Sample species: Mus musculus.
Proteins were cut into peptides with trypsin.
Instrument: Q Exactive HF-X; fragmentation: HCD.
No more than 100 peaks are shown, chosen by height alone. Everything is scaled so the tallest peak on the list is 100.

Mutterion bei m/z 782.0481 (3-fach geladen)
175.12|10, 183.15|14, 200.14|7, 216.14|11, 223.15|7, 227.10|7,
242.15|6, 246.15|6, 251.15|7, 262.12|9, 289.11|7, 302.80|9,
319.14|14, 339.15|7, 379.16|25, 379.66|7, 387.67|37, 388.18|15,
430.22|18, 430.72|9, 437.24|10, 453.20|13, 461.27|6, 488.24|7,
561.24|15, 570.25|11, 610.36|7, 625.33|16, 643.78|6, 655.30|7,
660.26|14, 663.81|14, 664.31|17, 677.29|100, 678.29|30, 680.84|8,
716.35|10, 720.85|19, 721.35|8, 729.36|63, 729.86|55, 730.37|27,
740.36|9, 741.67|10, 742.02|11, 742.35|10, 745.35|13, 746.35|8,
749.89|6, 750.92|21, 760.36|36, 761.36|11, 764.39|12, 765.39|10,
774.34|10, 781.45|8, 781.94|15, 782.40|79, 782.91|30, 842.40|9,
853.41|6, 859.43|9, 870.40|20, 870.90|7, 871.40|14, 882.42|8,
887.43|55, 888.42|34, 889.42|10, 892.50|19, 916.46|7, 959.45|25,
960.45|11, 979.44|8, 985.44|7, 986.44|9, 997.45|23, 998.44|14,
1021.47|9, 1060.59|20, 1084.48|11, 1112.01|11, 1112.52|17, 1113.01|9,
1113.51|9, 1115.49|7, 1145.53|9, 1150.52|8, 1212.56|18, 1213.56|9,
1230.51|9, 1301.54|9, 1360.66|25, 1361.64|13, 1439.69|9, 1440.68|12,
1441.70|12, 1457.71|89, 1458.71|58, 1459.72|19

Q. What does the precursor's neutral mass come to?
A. That works out to 2343.122 Da: (m/z − 1.00728) × 3.

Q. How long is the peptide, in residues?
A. 21 residues long.

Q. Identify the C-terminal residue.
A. Leucine or isoleucine, symbol L/I.

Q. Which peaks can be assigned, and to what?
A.
ion	m/z
b6+	677.29
y13+	1457.71
y13++	729.36
y13+ 13C	1458.71
y13++ 13C	729.86
b8+	887.43
b7++	387.67
b8+ 13C	888.42
b6+ 13C	678.29
y13++ 13C2	730.37
b7-NH3++	379.16
y12+	1360.66
b8-NH3+	870.40
y13+ 13C2	1459.72
y13-NH3++	720.85
b7++ 13C	388.18
b6-NH3+	660.26
y13-NH3+	1440.68
int(SK)	216.14
b8+ 13C2	889.42
b7+	774.34
int(PPLE)	437.24
y9+	1021.47
y13-H2O+	1439.69
a8+	859.43
a7+	746.35
y10+	1150.52
y12++	680.84
y13-NH3++ 13C	721.35
b7-NH3++ 13C	379.66
b6++	339.15
y2+	246.15
y4+	461.27

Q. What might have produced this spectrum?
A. FDKDGNPLPPLETNTEN[Deamidated]SKNL
Conf.: strong
Other possibilities: FDKDGNPLPPLETN[Deamidated]TENSKNL (very weak)

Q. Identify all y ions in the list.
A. y2, y4, y9, y10, y12 and y13.